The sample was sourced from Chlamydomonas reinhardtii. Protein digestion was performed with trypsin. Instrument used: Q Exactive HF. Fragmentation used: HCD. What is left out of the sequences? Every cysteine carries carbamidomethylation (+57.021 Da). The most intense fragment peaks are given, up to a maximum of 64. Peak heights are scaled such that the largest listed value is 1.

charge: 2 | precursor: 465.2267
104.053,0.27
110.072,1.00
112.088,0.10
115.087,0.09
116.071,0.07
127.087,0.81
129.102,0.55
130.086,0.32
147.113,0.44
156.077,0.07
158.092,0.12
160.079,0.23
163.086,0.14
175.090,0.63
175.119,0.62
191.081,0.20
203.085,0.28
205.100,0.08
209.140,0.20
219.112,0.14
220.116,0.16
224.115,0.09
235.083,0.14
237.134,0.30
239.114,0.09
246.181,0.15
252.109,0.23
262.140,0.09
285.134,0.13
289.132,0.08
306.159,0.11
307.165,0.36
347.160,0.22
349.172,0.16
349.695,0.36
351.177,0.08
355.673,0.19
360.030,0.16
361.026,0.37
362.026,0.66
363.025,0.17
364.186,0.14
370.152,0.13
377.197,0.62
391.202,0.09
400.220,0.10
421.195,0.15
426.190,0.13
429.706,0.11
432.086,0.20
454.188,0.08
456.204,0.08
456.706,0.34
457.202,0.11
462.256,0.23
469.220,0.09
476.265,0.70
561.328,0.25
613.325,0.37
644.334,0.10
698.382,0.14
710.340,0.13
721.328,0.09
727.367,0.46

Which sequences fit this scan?
1) AMNHVAMR (almost certain, 99%)

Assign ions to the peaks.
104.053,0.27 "imm. M"
110.072,1.00 "imm. H"
112.088,0.10 "imm. R-NH3"
115.087,0.09 "?"
116.071,0.07 "?"
127.087,0.81 "?"
129.102,0.55 "?"
130.086,0.32 "?"
147.113,0.44 "?"
156.077,0.07 "?"
158.092,0.12 "y1-NH3"
160.079,0.23 "?"
163.086,0.14 "?"
175.090,0.63 "a2"
175.119,0.62 "y1"
191.081,0.20 "?"
203.085,0.28 "b2"
205.100,0.08 "?"
209.140,0.20 "internal HV-CO"
219.112,0.14 "?"
220.116,0.16 "?"
224.115,0.09 "internal NH-CO"
235.083,0.14 "?"
237.134,0.30 "internal HV"
239.114,0.09 "?"
246.181,0.15 "?"
252.109,0.23 "internal NH"
262.140,0.09 "?"
285.134,0.13 "?"
289.132,0.08 "a3"
306.159,0.11 "y2"
307.165,0.36 "y5²⁺"
347.160,0.22 "?"
349.172,0.16 "?"
349.695,0.36 "?"
351.177,0.08 "internal NHV"
355.673,0.19 "y6-NH3²⁺"
360.030,0.16 "?"
361.026,0.37 "?"
362.026,0.66 "?"
363.025,0.17 "?"
364.186,0.14 "y6²⁺"
370.152,0.13 "?"
377.197,0.62 "y3"
391.202,0.09 "?"
400.220,0.10 "?"
421.195,0.15 "y7-NH3²⁺"
426.190,0.13 "a4"
429.706,0.11 "y7²⁺"
432.086,0.20 "?"
454.188,0.08 "b4"
456.204,0.08 "?"
456.706,0.34 "?"
457.202,0.11 "?"
462.256,0.23 "?"
469.220,0.09 "?"
476.265,0.70 "y4"
561.328,0.25 "?"
613.325,0.37 "y5"
644.334,0.10 "?"
698.382,0.14 "?"
710.340,0.13 "y6-NH3"
721.328,0.09 "?"
727.367,0.46 "y6"

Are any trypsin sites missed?
The peptide contains none.

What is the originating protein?
Uncharacterized protein (CHLRE_10g458600v5, A0A2K3DBQ1), residues 322 to 329.